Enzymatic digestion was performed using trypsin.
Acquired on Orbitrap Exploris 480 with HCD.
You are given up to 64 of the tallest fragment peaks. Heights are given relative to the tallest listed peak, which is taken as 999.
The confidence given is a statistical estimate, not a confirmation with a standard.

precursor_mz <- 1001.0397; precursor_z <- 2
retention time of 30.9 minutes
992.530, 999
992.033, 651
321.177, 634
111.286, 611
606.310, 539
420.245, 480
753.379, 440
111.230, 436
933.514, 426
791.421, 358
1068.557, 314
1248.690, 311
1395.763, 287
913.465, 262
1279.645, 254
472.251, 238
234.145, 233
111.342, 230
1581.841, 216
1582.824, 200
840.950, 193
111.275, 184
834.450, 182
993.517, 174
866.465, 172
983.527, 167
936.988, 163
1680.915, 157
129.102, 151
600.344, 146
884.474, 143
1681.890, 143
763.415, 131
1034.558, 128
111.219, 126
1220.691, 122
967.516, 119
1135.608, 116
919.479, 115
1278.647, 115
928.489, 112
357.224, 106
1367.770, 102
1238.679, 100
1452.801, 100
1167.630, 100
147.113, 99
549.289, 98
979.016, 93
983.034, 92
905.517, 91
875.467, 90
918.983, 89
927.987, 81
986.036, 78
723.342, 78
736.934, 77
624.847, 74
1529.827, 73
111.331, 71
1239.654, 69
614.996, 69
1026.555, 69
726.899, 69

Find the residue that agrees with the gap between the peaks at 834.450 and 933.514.
Difference 99.064, in line with valine (V) (residue mass 99.068).

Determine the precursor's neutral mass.
Neutral mass: 2000.065 Da; formula: (m/z − 1.00728) × 2.

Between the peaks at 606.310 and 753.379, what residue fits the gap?
A residue mass of 147.068, that of phenylalanine (F), matches the observed gap of 147.069.

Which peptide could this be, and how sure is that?
SLRDKYAVTTLFGEVSSK (99%)

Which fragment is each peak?
y1-18 = 129.102 | y1 = 147.113 | y2 = 234.145 | y3 = 321.177 | b3 = 357.224 | y4 = 420.245 | b4 = 472.251 | y5 = 549.289 | b5 = 600.344 | y6 = 606.310 | b11^2 = 624.847 | b13^2 = 726.899 | y7 = 753.379 | b6 = 763.415 | b14^2 = 791.421 | b7 = 834.450 | b15^2 = 840.950 | y8 = 866.465 | b16-18^2 = 875.467 | b16^2 = 884.474 | a8 = 905.517 | b17-18^2 = 918.983 | b17-17^2 = 919.479 | b17^2 = 927.987 | b17^2 13C = 928.489 | b8 = 933.514 | y9 = 967.516 | prec-18^2 = 992.033 | prec-17^2 = 992.530 | b9 = 1034.558 | y10 = 1068.557 | b10 = 1135.608 | y11 = 1167.630 | y12 = 1238.679 | b11 = 1248.690 | a12 = 1367.770 | b12 = 1395.763 | b13 = 1452.801 | y14 = 1529.827 | b14 = 1581.841 | b15 = 1680.915

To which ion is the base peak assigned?
The ion prec-17^2 gives the peak at m/z 992.530; it corresponds to the whole peptide after loss of ammonia.

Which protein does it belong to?
Large ribosomal subunit protein bL17 (rplQ, F0RF19, Cellulophaga lytica), residues 76 to 93.

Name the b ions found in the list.
b3, b4, b5, b6, b7, b8, b9, b10, b11, b12, b13, b14, b15, b16 and b17.